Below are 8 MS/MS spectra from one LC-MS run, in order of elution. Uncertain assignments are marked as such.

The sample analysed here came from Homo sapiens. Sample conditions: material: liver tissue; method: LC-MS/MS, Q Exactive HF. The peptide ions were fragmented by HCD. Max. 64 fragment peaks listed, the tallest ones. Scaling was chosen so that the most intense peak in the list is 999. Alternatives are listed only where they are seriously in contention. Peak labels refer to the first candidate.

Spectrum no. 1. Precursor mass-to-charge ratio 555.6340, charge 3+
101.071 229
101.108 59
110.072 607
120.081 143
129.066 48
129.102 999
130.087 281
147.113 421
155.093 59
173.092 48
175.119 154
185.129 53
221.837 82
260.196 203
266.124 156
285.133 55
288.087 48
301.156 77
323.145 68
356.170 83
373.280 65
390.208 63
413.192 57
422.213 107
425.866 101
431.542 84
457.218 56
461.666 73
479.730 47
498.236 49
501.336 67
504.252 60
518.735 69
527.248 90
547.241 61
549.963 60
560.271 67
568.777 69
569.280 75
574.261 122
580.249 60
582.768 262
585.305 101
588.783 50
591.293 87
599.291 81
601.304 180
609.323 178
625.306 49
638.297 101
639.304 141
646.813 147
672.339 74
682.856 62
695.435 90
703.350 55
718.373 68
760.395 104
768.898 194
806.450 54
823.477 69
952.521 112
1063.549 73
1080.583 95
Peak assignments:
y1 +K: 147.113
y2 +L: 260.196
y3 +L: 373.280
y4 +Q: 501.336
y7 +QGH: 823.477
y8 +E: 952.521
y9 +Q: 1080.583
y10++ +H: 609.323
y11++ +F: 682.856
y12++ +A: 718.373
y13++ +T: 768.898
b11++: 646.813
b12++ +L: 703.350
y1-H2O: 129.102
y1-NH3: 130.087
y7-NH3: 806.450
y9-NH3: 1063.549
b7-NH3++: 413.192
b10-NH3++: 574.261
b11-NH3++: 638.297
a1: 101.108
prec-NH3+++: 549.963
internal-TA: 173.092
internal-HQ: 266.124
internal-FH: 285.133
internal-QGH: 323.145
internal-AFH: 356.170
internal-TAFH: 457.218
Imm-Q: 101.071
Imm-H: 110.072
Imm-F: 120.081
ID: KTAFHQEQGHQLLK [99%]
Calculated mass: 1663.8794 Da | Organism: Homo sapiens | Stretches of unproven order: Q8-H10

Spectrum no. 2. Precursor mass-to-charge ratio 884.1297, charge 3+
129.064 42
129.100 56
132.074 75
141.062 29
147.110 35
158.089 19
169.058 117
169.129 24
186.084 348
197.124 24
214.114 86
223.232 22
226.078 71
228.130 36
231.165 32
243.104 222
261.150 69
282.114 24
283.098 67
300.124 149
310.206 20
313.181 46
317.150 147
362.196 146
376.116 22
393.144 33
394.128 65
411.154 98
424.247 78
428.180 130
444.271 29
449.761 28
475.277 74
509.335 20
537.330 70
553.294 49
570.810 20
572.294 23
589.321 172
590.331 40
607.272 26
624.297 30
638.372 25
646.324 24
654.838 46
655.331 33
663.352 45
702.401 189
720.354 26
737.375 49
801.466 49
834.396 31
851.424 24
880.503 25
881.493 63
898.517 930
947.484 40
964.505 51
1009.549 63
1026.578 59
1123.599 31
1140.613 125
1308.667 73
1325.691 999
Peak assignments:
y1 +K: 147.110
y2 +N: 261.150
y3 +T: 362.196
y4 +I: 475.277
y5 +N: 589.321
y6 +L: 702.401
y7 +V: 801.466
y8 +P: 898.517
y8++: 449.761
y9 +Q: 1026.578
y10 +N: 1140.613
y10++: 570.810
y12 +GQ: 1325.691
y12++: 663.352
y1-H2O: 129.100
y5-NH3: 572.294
y8-H2O: 880.503
y8-NH3: 881.493
y9-NH3: 1009.549
y10-NH3: 1123.599
y12-NH3: 1308.667
y12-NH3++: 654.838
internal-GQN: 300.124
internal-PVL: 310.206
internal-PVLN: 424.247
internal-GQNQ: 428.180
internal-PVLNI: 537.330
internal-PVLNIT: 638.372
ID: [Carbamyl]-AKTYKMSMANRGQNQPVLNITNK [60%]; none of these [40%]

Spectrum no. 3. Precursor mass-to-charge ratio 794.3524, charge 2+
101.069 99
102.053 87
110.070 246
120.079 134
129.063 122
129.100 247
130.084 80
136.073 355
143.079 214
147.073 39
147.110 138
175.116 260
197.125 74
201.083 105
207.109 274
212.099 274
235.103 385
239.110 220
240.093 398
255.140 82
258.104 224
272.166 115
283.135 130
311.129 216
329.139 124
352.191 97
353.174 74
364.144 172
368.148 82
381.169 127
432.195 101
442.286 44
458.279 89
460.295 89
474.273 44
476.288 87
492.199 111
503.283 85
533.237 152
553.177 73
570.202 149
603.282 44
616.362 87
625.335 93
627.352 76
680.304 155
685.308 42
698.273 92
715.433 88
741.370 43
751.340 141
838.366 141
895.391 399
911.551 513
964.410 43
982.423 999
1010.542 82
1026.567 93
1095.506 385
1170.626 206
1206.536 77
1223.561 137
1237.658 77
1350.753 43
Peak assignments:
y1 +R: 175.116
y2 +P: 272.166
y3 +C[Carbamidomethyl]: 432.195
y4 +T: 533.237
y5 +F: 680.304
y6 +A: 751.340
y7 +S: 838.366
y8 +G: 895.391
y9 +S: 982.423
y10 +L: 1095.506
y11 +Q: 1223.561
b2 +YA: 235.103
b3 +E: 364.144
b4 +Q: 492.199
y2-NH3: 255.140
y9-H2O: 964.410
y11-NH3: 1206.536
y11-H2O++: 603.282
a2: 207.109
internal-AEQ-H2O: 311.129
internal-AEQ: 329.139
Imm-Q: 101.069
Imm-E: 102.053
Imm-F: 120.079
Imm-Y: 136.073
ID: YAEQLSGSAFTC[Carbamidomethyl]PR with an M+1 precursor [90%]
Calculated mass: 1585.7195 Da | Organism: Homo sapiens | Stretches of unproven order: Y1-A2

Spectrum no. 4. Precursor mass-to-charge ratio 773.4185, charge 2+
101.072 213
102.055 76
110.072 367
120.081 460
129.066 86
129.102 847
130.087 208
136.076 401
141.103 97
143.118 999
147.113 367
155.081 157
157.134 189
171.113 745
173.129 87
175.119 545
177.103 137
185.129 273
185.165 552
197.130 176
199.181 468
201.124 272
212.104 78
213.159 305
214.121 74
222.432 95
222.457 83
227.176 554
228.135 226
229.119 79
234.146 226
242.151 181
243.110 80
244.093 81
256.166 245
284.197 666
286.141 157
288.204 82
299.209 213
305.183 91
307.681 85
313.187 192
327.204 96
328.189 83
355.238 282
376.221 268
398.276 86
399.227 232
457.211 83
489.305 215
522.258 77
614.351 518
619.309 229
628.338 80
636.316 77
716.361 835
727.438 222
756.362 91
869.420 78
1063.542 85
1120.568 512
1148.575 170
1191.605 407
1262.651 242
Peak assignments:
y1 +K: 147.113
y2 +S: 234.146
y3 +A: 305.183
y4 +A: 376.221
y5 +L: 489.305
y11: 1063.542
y12 +G: 1120.568
y13 +A: 1191.605
y14 +A: 1262.651
b2 +AV: 171.113
b3 +I: 284.197
b4 +A: 355.238
y1-H2O: 129.102
y1-NH3: 130.087
a2: 143.118
internal-IAA: 256.166
internal-IAAG: 313.187
ID: AVIAAGGDGTMLLAASK [99%]
Calculated mass: 1544.8232 Da | Organism: Homo sapiens | Stretches of unproven order: A1-V2, G7-L12

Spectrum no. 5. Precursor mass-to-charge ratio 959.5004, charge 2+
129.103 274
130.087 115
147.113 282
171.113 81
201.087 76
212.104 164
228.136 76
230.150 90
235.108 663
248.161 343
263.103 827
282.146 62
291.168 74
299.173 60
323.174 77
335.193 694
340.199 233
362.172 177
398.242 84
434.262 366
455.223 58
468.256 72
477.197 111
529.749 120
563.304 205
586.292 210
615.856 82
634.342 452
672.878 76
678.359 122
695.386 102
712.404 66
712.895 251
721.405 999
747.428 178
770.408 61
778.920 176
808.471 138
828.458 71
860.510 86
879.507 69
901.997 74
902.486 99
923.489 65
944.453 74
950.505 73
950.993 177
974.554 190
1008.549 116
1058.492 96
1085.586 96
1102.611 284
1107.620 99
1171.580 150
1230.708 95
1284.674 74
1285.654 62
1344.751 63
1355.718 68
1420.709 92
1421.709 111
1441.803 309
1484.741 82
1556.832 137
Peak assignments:
y1 +K: 147.113
y2 +T: 248.161
y3 +S: 335.193
y4 +V: 434.262
y5 +E: 563.304
y6 +A: 634.342
y7 +I: 747.428
y8 +L: 860.510
y9 +N: 974.554
y10 +Q: 1102.611
y11 +K: 1230.708
y11++: 615.856
y12 +N: 1344.751
y12++: 672.878
y13 +P: 1441.803
y13++: 721.405
y14 +D: 1556.832
y14++: 778.920
y15++ +V: 828.458
b2 +DF: 263.103
b3 +V: 362.172
b4 +D: 477.197
b8: 944.453
b9 +N: 1058.492
b9++: 529.749
b10 +L: 1171.580
b10++: 586.292
b12++ +IA: 678.359
b13 +E: 1484.741
y1-H2O: 129.103
y1-NH3: 130.087
y2-H2O: 230.150
y10-NH3: 1085.586
y13-H2O++: 712.404
y13-NH3++: 712.895
y14-NH3++: 770.408
a2: 235.108
prec-H2O++: 950.505
prec-NH3++: 950.993
internal-AE: 201.087
internal-PN: 212.104
internal-NL: 228.136
internal-PNK: 340.199
internal-DPNK: 455.223
internal-PNKQ: 468.256
internal-PNKQNL: 695.386
ID: DFVDPNKQNLIAEVSTK [99%]
Calculated mass: 1916.9844 Da | Organism: Homo sapiens | Stretches of unproven order: D1-F2

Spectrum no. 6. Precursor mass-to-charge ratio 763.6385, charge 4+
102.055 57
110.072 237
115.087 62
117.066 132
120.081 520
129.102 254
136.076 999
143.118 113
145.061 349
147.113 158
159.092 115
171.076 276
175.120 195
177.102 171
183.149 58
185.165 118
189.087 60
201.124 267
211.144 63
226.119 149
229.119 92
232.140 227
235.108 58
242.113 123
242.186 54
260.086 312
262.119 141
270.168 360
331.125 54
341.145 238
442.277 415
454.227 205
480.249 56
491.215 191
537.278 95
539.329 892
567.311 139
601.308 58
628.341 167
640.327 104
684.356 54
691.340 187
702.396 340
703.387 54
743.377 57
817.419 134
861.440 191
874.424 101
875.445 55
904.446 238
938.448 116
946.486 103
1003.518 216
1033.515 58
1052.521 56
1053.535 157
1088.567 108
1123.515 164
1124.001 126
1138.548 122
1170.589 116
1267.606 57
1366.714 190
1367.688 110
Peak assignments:
y1 +R: 175.120
y2 +G: 232.140
y5 +GSD: 491.215
y7 +TV: 691.340
y9 +LA: 875.445
y11 +GT: 1033.515
y12 +H: 1170.589
y14 +PV: 1366.714
y17++ +AFH: 861.440
y19++ +GI: 946.486
y20++ +N: 1003.518
y22++ +AV: 1088.567
b2 +TS: 189.087
y10-NH3++: 480.249
y15-H2O++: 743.377
y16-NH3++: 817.419
b2-H2O: 171.076
b3-H2O: 242.113
internal-GSD: 260.086
internal-PQD: 341.145
internal-PQDI: 454.227
Imm-H: 110.072
Imm-F: 120.081
Imm-Y: 136.076
ID: TSAPQDIYAVNGIAFHPVHGTLATVGSDGR [90%]
Calculated mass: 3050.5210 Da | Organism: Homo sapiens | Stretches of unproven order: T1-S2, A3-Y8, A9-V10, G12-I13, A14-H16, P17-V18, G20-T21, L22-A23, T24-V25, G26-D28

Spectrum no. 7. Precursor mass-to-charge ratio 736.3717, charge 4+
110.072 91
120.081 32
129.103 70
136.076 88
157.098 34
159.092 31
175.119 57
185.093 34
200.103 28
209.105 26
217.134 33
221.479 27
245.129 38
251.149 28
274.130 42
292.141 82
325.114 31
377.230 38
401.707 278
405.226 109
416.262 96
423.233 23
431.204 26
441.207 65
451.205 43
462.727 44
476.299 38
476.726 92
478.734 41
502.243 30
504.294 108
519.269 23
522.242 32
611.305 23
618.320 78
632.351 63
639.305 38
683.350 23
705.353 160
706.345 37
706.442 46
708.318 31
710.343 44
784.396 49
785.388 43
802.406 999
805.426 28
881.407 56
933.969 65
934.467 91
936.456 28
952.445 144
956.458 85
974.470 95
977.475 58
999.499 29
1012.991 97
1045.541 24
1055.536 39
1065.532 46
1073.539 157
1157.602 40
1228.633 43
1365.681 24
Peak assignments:
y1 +R: 175.119
y3 +QI: 416.262
y5 +SD: 618.320
y6 +S: 705.353
y7 +P: 802.406
y7++: 401.707
y11: 1157.602
y12 +A: 1228.633
y13 +H: 1365.681
y13++: 683.350
y17++: 933.969
b9: 977.475
y7-H2O: 784.396
y7-NH3: 785.388
internal-PS-CO: 157.098
internal-PS: 185.093
internal-AH: 209.105
internal-PF-CO: 217.134
internal-PF: 245.129
internal-HL: 251.149
internal-PFWA: 502.243
internal-PFWAH: 639.305
internal-PFWAHA: 710.343
Imm-H: 110.072
Imm-F: 120.081
Imm-W: 159.092
y17++ isotope: 934.467
ID: [Acetyl]-PHLVQSDGTVPFWAHAGNAIPSSDQIR [90%]
Calculated mass: 2941.4471 Da | Organism: Homo sapiens | Stretches of unproven order: P1-T9, P11-A14, G17-I20, S23-D24, Q25-I26

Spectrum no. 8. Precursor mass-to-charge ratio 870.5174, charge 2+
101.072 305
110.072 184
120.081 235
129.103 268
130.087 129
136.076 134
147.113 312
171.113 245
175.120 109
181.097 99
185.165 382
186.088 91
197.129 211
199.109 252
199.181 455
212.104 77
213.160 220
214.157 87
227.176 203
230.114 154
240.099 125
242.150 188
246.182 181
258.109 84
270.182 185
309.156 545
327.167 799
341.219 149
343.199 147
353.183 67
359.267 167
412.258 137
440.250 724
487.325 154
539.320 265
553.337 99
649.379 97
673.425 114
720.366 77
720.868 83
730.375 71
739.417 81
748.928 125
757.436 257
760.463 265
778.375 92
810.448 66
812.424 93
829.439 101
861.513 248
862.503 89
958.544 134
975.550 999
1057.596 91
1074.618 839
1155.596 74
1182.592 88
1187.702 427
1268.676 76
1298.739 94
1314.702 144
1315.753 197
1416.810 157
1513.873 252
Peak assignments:
y1 +K: 147.113
y2 +V: 246.182
y3 +L: 359.267
y4 +Q: 487.325
y6 +SV: 673.425
y7 +S: 760.463
y8 +T: 861.513
y9 +N: 975.550
y10 +V: 1074.618
y11 +L: 1187.702
y12 +Q: 1315.753
y13 +T: 1416.810
y14 +P: 1513.873
y14++: 757.436
b2 +IL: 227.176
b5 +PTQ: 553.337
y1-H2O: 129.103
y1-NH3: 130.087
y10-NH3: 1057.596
y12-NH3: 1298.739
y14-NH3++: 748.928
b8-NH3: 862.503
a2: 199.181
internal-PT-CO: 171.113
internal-PT-H2O: 181.097
internal-LV-CO: 185.165
internal-PT: 199.109
internal-TQ-H2O: 212.104
internal-LV: 213.160
internal-QL-CO: 214.157
internal-TQ: 230.114
internal-QL: 242.150
internal-PTQ-H2O: 309.156
internal-PTQ: 327.167
internal-QLV: 341.219
internal-TQL: 343.199
internal-LPTQ: 440.250
internal-PTQLV: 539.320
Imm-Q: 101.072
ID: ILPTQLVNTSSVQLVK [99%]
Calculated mass: 1739.0193 Da | Organism: Homo sapiens | Stretches of unproven order: S11-V12